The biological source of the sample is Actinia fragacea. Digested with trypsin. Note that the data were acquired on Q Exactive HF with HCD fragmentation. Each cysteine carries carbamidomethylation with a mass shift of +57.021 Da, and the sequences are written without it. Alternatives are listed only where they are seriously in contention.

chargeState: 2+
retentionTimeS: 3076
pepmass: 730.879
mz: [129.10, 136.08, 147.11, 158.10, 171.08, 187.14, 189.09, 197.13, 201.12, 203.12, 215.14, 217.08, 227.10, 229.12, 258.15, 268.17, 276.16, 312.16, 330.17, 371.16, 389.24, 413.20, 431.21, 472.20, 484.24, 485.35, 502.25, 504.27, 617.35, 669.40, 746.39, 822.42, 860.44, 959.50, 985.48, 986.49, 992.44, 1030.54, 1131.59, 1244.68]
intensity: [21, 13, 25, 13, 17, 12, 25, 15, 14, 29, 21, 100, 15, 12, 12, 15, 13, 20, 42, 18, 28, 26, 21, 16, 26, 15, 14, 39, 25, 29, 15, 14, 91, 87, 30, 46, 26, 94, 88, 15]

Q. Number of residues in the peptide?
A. 13 residues long.

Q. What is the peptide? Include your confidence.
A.
  TDLTAVNELDLEK - 99%

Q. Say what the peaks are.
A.
| m/z | ion |
|---|---|
| 217.08 | b2 |
| 1030.54 | y9 |
| 860.44 | y7 |
| 1131.59 | y10 |
| 959.50 | y8 |
| 330.17 | b3 |
| 504.27 | y4 |
| 389.24 | y3 |
| 413.20 | b4-H2O |
| 484.24 | b5-H2O |
| 147.11 | y1 |
| 617.35 | y5 |
| 189.09 | a2 |
| 431.21 | b4 |
| 215.14 | int(LT) |
| 129.10 | y1-H2O |
| 312.16 | b3-H2O |
| 472.20 | int(NELD) |
| 197.13 | int(LT-H2O) |
| 746.39 | y6 |
| 1244.68 | y11 |
| 502.25 | b5 |
| 201.12 | int(DL-CO) |
| 276.16 | y2 |
| 258.15 | y2-H2O |
| 187.14 | int(LT-CO) |
| 229.12 | int(DL) |

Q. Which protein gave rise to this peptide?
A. Tropomodulin-1-like (LOC116299878, A0A6P8IEN3, Actinia tenebrosa), residues 180 to 192.